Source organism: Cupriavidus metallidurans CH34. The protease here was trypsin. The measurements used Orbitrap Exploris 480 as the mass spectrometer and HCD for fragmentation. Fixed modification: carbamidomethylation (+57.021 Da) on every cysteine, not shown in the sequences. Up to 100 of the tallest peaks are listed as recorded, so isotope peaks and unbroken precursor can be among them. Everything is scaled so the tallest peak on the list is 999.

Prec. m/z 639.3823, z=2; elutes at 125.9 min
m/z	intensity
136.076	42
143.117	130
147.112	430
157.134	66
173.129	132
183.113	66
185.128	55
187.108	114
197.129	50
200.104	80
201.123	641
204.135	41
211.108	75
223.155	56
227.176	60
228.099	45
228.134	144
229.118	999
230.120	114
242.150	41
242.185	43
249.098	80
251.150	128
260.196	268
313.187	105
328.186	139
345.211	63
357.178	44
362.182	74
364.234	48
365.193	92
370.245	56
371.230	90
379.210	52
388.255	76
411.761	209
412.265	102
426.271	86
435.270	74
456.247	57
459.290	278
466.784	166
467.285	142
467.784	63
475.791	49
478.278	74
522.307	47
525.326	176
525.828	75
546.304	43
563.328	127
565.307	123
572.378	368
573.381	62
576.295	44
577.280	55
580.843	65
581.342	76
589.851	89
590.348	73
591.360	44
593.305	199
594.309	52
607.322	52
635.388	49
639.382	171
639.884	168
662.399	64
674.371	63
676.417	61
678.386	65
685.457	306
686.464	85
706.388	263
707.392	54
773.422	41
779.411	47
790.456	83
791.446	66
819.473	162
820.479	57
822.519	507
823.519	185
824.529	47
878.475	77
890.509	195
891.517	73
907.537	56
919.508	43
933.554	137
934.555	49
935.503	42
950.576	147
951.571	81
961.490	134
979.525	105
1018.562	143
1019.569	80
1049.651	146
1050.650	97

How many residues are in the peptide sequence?
11 residues in total.

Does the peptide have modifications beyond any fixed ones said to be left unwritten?
None.

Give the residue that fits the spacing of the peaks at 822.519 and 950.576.
Taking the difference yields 128.057, in agreement with glutamine (Q), residue mass 128.059.

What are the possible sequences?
{"VEVQHLLAQLK": "99%"}

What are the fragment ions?
- y1, 147.112
- LA-CO internal, 157.134
- LA internal, 185.128
- AQ internal, 200.104
- a2, 201.123
- b2-H2O, 211.108
- HL-CO internal, 223.155
- LL internal, 227.176
- VQ internal, 228.134
- b2, 229.118
- b2 isotope, 230.120
- QL internal, 242.150
- y2-H2O, 242.185
- HL internal, 251.150
- y2, 260.196
- LAQ internal, 313.187
- b3, 328.186
- EVQ internal, 357.178
- HLL internal, 364.234
- VQH internal, 365.193
- y3-H2O, 370.245
- y3-NH3, 371.230
- QHL internal, 379.210
- y3, 388.255
- y7^2, 411.761
- y7^2 isotope, 412.265
- LLAQ internal, 426.271
- HLLA internal, 435.270
- b4, 456.247
- y4, 459.290
- y8^2, 475.791
- VQHL internal, 478.278
- y9^2, 525.326
- y9^2 isotope, 525.828
- a5, 565.307
- y5, 572.378
- y5 isotope, 573.381
- y10-H2O^2, 580.843
- y10-NH3^2, 581.342
- y10^2, 589.851
- y10^2 isotope, 590.348
- b5, 593.305
- b5 isotope, 594.309
- parent^2, 639.382
- parent^2 isotope, 639.884
- y6, 685.457
- y6 isotope, 686.464
- b6, 706.388
- b6 isotope, 707.392
- b7, 819.473
- b7 isotope, 820.479
- y7, 822.519
- y7 isotope, 823.519
- y7 2nd isotope, 824.529
- b8, 890.509
- b8 isotope, 891.517
- y8-NH3, 933.554
- y8-NH3 isotope, 934.555
- y8, 950.576
- y8 isotope, 951.571
- b9, 1018.562
- b9 isotope, 1019.569
- y9, 1049.651
- y9 isotope, 1050.650

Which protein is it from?
Transcriptional regulator, MerR family (Rmet_1167, Q1LP73), residues 128 to 138.